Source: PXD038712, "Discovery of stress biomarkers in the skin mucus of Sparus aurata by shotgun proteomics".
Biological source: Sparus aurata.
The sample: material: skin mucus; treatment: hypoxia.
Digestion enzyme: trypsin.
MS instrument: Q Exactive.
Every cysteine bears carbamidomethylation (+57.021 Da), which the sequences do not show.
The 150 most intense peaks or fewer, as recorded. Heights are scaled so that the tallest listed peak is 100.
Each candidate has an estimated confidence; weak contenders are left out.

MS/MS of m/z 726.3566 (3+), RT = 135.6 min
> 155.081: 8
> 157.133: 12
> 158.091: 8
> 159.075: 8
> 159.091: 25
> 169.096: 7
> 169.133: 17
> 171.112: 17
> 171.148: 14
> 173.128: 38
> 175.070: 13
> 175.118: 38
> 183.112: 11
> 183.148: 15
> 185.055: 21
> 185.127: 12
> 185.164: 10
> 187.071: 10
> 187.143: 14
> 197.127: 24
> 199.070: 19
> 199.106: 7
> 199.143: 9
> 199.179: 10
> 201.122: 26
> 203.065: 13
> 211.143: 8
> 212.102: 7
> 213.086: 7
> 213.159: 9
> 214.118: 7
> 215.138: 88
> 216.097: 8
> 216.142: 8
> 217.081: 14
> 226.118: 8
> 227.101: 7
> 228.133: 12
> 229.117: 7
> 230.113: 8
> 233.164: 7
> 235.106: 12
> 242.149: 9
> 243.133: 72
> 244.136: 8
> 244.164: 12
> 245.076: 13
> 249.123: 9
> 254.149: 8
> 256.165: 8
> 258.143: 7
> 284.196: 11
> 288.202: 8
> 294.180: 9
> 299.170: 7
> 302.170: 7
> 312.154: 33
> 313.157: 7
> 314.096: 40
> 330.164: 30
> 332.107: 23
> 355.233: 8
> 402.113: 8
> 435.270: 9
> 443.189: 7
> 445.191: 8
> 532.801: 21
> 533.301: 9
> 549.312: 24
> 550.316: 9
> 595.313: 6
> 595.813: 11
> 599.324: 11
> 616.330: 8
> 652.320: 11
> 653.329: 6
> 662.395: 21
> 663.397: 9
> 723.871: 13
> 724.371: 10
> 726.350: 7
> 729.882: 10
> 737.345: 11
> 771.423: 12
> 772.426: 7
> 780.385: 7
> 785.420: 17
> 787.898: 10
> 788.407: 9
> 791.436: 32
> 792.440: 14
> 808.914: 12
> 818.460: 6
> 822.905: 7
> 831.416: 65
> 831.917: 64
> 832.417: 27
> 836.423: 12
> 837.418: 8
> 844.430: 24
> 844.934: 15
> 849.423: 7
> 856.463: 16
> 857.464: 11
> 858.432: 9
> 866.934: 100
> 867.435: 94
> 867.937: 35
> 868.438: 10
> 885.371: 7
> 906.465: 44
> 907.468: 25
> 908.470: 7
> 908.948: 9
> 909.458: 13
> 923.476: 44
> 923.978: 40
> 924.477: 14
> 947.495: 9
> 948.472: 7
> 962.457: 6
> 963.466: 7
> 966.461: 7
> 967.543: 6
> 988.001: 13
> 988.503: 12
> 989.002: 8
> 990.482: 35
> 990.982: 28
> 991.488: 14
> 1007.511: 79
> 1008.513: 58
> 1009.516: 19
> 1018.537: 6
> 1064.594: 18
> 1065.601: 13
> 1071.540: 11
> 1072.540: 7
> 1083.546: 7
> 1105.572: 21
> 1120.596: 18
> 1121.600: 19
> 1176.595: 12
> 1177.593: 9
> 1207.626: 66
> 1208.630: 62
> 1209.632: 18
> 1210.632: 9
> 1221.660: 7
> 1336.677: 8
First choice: DSELASQNRPLWQCFLGR [confident]
Theoretical neutral mass: 2176.0484 Da
Error: -0.2 ppm
Explained intensity: 31%
Bond coverage: 11 of 17
Neutral mass: 2176.048 Da
Residues whose order the peaks leave open: D1-S2, N8-R9, P10-L11, C14-G17
Annotated peaks:
* 158.09 = y1-NH3
* 159.09 = Imm-W
* 175.07 = a2
* 175.12 = y1
* 185.06 = b2-H2O
* 203.07 = b2
* 314.10 = b3-H2O
* 332.11 = b3
* 445.19 = b4
* 652.32 = y5
* 723.87 = y11^2
* 724.37 = y11^2 isotope
* 726.35 = prec^3
* 780.39 = y6
* 787.90 = y12^2
* 822.91 = y13-NH3^2
* 831.42 = y13^2
* 831.92 = y13^2 isotope
* 832.42 = y13^2 2nd isotope
* 866.93 = y14^2
* 867.44 = y14^2 isotope
* 867.94 = y14^2 2nd isotope
* 868.44 = y14^2 3rd isotope
* 923.48 = y15^2
* 923.98 = y15^2 isotope
* 924.48 = y15^2 2nd isotope
* 966.46 = y7
* 988.00 = y16^2
* 988.50 = y16^2 isotope
* 989.00 = y16^2 2nd isotope
* 1176.60 = y9
* 1177.59 = y9 isotope
Apparently also in the isolation window: LESLTDEINFLR (2+), giving b2 243.13, y2 288.20, b3 330.16, y3 435.27, y4 549.31, y5 662.40, y6 791.44, y7 906.47, y8 1007.51, y9 1120.60, y10 1207.63